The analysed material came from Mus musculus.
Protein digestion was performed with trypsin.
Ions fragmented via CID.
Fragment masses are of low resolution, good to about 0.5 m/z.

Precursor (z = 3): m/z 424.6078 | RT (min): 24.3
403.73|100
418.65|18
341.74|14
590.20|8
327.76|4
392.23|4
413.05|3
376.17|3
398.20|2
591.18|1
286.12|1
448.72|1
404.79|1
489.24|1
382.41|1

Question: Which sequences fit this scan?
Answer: [+229.1629]-QLNPTLK[+229.1629], high

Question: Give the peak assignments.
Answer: 376.17 y1, 590.20 y3, 341.74 b4²⁺, 418.65 prec-H2O³⁺, 591.18 y3 M+1

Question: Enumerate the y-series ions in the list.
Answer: y1 and y3.

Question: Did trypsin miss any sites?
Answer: None present.

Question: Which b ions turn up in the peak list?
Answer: b4.